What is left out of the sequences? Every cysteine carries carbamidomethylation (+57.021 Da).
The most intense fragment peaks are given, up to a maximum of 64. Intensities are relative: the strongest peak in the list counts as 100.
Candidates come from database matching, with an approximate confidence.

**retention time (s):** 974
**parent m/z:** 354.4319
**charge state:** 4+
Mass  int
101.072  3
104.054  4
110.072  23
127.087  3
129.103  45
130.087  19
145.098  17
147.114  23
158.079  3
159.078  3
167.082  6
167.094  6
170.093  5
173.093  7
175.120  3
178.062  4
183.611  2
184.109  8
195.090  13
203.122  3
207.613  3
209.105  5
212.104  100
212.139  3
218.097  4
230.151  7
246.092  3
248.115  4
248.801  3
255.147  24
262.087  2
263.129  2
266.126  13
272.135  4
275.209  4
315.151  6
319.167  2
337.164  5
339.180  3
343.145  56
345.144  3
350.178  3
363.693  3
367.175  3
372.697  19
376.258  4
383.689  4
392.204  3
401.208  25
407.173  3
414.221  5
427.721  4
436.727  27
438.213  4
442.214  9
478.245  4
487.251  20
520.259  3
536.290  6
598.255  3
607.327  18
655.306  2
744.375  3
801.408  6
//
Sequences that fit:
- PNMVTAGHACTKK: 0.99
Molecular formula: C58H99N19O18S2; Error: +9.0 ppm; Intensity explained: 84%; Backbone bonds with an ion: 11 of 12; Protein match: Fructose-bisphosphate aldolase B (ALDOB, P05062); Precursor neutral mass: 1413.698 Da; Order not shown by the fragments: P1-N2
Peak labels:
104.054 imm(M)
110.072 imm(H)
129.103 y1-H2O
130.087 y1-NH3
145.098 internal-TA-CO
147.114 y1
167.094 internal-GH-CO
173.093 internal-TA
184.109 a2
195.090 internal-GH
209.105 internal-HA
212.104 b2
212.139 internal-TK-H2O
218.097 internal-NM-CO
230.151 internal-TK
246.092 internal-NM
248.801 y6^3
262.087 internal-CT
266.126 internal-AGH
275.209 y2
315.151 a3
337.164 internal-AGHA
343.145 b3
350.178 p-NH3^4
363.693 y6-H2O^2
367.175 internal-TAGH
372.697 y6^2
376.258 y3
392.204 y7-H2O^2
401.208 y7^2
414.221 a4
427.721 y8-H2O^2
436.727 y8^2
442.214 b4
478.245 y9-H2O^2
487.251 y9^2
536.290 y4
607.327 y5
801.408 y7

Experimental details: The sample derives from Homo sapiens. Sample details: method: Q Exactive, LC-MS/MS. Digestion of the proteins employed trypsin. Note that fragmentation was by HCD.